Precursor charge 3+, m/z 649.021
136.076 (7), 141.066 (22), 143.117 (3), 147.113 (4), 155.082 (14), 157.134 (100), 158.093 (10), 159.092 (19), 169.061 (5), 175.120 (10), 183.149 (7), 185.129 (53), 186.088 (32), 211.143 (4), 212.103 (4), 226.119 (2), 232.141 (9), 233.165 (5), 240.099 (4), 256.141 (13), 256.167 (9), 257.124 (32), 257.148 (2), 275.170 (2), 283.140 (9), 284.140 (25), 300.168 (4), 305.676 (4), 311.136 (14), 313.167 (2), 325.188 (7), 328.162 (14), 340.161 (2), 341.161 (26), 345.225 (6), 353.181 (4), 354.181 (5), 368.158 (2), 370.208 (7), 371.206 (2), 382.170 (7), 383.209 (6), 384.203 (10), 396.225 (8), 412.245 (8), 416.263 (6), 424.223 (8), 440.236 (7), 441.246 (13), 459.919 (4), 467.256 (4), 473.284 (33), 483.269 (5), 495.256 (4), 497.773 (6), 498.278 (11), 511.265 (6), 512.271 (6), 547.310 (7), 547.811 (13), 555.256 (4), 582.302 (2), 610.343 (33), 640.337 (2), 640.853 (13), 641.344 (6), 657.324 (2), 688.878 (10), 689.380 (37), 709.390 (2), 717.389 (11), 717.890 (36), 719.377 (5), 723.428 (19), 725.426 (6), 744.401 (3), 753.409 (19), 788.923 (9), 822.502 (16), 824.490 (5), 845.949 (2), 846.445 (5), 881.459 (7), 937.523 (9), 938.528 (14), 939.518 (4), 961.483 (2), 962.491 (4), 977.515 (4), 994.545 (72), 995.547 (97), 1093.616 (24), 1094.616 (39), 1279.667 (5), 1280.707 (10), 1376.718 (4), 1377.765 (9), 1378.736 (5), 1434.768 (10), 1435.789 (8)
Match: AIANAAGPWVGDVLHGALGR
Confidence: 99%
Also possible: none
Calculated monoisotopic mass: 1944.0330 Da
Matched intensity: 53%
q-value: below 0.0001
Measured neutral mass: 1944.041 Da
Order not shown by the fragments: A1-I2, P8-W9
Fragment annotation: {"157.134": "a2", "994.545": "y10", "185.129": "b2", "473.284": "y5", "610.343": "y6", "257.124": "internal ANA", "186.088": "internal AN", "341.161": "internal GPW", "284.140": "internal PW", "1093.616": "y11", "723.428": "y7", "159.092": "imm. W", "822.502": "y8", "328.162": "internal ANAA", "155.082": "internal GP", "441.246": "b5", "717.389": "y14 2+", "688.878": "y13 2+", "175.120": "y1", "158.093": "y1-NH3", "256.167": "b3", "232.141": "y2", "937.523": "y9", "424.223": "b5-NH3", "547.310": "y11 2+", "370.208": "b4", "497.773": "y10 2+", "345.225": "y3", "383.209": "internal PWV", "416.263": "y4", "305.676": "y6 2+", "353.181": "b4-NH3", "555.256": "internal PWVGD", "977.515": "y10-NH3", "495.256": "b6-NH3", "226.119": "internal AGP"}

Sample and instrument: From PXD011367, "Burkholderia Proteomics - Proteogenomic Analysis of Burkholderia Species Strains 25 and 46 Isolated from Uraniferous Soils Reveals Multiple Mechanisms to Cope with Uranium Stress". Organism: Burkholderia sp. H5.7(2011). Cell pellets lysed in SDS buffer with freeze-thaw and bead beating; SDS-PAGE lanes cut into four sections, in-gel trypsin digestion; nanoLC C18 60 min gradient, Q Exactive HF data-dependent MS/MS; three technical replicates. Sample details: strain: SRS-46; genome: SAMN08567954; material: cells; treatment: untreated (no uranium); dose: 0 µM uranium; time: 1 day; medium: 4 M medium with 0.04% yeast extract. The protease used was trypsin.